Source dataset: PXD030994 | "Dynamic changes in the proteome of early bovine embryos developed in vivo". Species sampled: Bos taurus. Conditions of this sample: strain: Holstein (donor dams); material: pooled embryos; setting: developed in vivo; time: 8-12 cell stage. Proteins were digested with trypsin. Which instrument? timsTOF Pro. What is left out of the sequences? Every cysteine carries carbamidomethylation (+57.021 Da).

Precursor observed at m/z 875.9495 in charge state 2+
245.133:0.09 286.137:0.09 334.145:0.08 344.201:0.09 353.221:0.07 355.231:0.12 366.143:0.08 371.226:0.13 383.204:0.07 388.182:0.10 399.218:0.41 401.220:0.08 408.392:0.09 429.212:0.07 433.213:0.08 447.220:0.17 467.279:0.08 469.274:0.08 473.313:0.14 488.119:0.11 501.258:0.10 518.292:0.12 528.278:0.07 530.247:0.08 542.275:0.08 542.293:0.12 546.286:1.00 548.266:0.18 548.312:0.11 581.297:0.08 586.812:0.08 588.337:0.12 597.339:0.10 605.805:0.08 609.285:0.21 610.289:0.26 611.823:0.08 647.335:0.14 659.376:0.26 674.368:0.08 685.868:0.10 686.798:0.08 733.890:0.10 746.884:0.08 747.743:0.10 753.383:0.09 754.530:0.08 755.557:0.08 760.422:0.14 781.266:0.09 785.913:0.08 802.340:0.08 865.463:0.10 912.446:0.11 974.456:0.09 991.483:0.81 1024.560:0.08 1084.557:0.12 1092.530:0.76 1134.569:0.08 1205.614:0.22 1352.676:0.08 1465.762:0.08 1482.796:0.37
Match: ADVLFITPREPGSVSY
Chance of being right: 90%
Modifications: none | Calculated monoisotopic mass: 1749.8938 Da | Mass error: -5.3 ppm | Explained intensity: 53% | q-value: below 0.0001 | From protein: Nicastrin (NCSTN, A0A3Q1MDC6) | Order not shown by the fragments: A1-V3, P8-E10, P11-V14, S15-Y16
Fragment ions:
245.133:0.09 [?] 286.137:0.09 [b3] 334.145:0.08 [?] 344.201:0.09 [?] 353.221:0.07 [?] 355.231:0.12 [?] 366.143:0.08 [?] 371.226:0.13 [a4] 383.204:0.07 [internal-PRE] 388.182:0.10 [?] 399.218:0.41 [b4] 401.220:0.08 [?] 408.392:0.09 [?] 429.212:0.07 [?] 433.213:0.08 [?] 447.220:0.17 [?] 467.279:0.08 [?] 469.274:0.08 [?] 473.313:0.14 [internal-VLFI] 488.119:0.11 [?] 501.258:0.10 [?] 518.292:0.12 [a5] 528.278:0.07 [b5-H2O] 530.247:0.08 [?] 542.275:0.08 [?] 542.293:0.12 [?] 546.286:1.00 [b5] 548.266:0.18 [?] 548.312:0.11 [?] 581.297:0.08 [?] 586.812:0.08 [?] 588.337:0.12 [?] 597.339:0.10 [?] 605.805:0.08 [?] 609.285:0.21 [y6] 610.289:0.26 [?] 611.823:0.08 [b11-NH3++] 647.335:0.14 [?] 659.376:0.26 [b6] 674.368:0.08 [?] 685.868:0.10 [?] 686.798:0.08 [?] 733.890:0.10 [?] 746.884:0.08 [?] 747.743:0.10 [?] 753.383:0.09 [?] 754.530:0.08 [?] 755.557:0.08 [?] 760.422:0.14 [b7] 781.266:0.09 [?] 785.913:0.08 [?] 802.340:0.08 [?] 865.463:0.10 [?] 912.446:0.11 [?] 974.456:0.09 [y9-NH3] 991.483:0.81 [y9] 1024.560:0.08 [?] 1084.557:0.12 [?] 1092.530:0.76 [y10] 1134.569:0.08 [?] 1205.614:0.22 [y11] 1352.676:0.08 [y12] 1465.762:0.08 [y13] 1482.796:0.37 [b14]